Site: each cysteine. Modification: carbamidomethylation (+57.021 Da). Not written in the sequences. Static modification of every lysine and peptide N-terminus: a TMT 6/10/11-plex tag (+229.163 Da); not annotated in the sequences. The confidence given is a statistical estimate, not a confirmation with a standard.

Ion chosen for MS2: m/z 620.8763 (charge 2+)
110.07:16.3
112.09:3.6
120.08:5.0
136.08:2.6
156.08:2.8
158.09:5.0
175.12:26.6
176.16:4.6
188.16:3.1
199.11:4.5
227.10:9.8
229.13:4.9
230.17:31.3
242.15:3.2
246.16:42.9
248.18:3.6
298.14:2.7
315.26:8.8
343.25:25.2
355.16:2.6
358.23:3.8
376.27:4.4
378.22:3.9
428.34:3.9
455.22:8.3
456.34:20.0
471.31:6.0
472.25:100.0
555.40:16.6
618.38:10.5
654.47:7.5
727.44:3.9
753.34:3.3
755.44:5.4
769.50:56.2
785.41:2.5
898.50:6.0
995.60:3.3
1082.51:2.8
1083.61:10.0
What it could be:
#1 LIVVDPEAR, secure
Chemical formula: C53[13C]4H98N13[15N]O16; Error: -0.7 ppm; Share of listed intensity explained: 80%; Bonds covered: 7 of 8; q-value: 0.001; Protein: Protein kinase domain-containing protein (NEMVEDRAFT_v1g51603, A7S4Z6); Protein positions: 242-250; Order not fixed by the main ion series: P6-E7
Matched peaks: [(175.12, "y1"), (246.16, "y2"), (472.25, "y4"), (785.41, "y7"), (898.50, "y8"), (343.25, "b1"), (456.34, "b2"), (555.40, "b3"), (654.47, "b4"), (769.50, "b5"), (995.60, "b7"), (158.09, "y1-17"), (229.13, "y2-17"), (455.22, "y4-17"), (315.26, "a1"), (428.34, "a2"), (199.11, "internal PE-28"), (227.10, "internal PE"), (298.14, "internal PEA"), (112.09, "immonium R-17"), (230.17, "tag ion")]

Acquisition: organism=Nematostella vectensis. Sample conditions: material: decellularized mesoglea (extracellular matrix). The proteins underwent trypsin digestion. Instrument: Q Exactive.